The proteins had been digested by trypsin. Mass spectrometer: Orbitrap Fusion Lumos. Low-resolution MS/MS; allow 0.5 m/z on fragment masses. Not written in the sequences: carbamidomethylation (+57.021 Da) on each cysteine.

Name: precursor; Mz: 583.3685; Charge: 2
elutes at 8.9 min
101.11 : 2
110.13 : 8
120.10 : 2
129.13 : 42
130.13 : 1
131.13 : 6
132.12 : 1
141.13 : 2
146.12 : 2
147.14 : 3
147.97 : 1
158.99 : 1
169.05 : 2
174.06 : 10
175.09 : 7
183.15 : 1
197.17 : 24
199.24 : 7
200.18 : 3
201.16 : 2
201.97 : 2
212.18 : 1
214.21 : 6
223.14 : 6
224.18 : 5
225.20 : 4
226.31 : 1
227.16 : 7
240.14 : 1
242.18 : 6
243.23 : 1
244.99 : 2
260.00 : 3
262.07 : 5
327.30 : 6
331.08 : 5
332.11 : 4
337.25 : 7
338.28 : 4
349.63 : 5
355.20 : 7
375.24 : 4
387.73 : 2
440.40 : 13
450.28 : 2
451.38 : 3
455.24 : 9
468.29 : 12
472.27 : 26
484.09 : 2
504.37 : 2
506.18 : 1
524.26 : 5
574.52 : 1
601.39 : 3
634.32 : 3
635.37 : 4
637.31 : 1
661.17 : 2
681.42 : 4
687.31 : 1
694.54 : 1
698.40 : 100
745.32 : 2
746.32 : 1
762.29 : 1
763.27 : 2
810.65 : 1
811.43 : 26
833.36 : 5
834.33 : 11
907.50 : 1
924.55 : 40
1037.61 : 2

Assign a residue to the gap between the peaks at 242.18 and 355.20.
A difference of 113.02 is observed; it matches leucine or isoleucine (L/I), residue mass 113.08.

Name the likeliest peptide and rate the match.
* KILLPEPSIR (confidence 0.98)

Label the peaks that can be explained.
y(6) = 698.40 | y(8) = 924.55 | y(4) = 472.27 | y(7) = 811.43 | a(4) = 440.40 | b(4) = 468.29 | y(4)-NH3 = 455.24 | b(3) = 355.20 | y(1) = 175.09 | b(3)-H2O = 337.25 | a(3) = 327.30 | a(2) = 214.21 | b(2) = 242.18 | y(6)++ = 349.63 | y(6)-NH3 = 681.42 | y(3) = 375.24 | y(5) = 601.39 | b(4)-NH3 = 451.38 | y(9) = 1037.61 | a(1) = 101.11 | b(4)-H2O = 450.28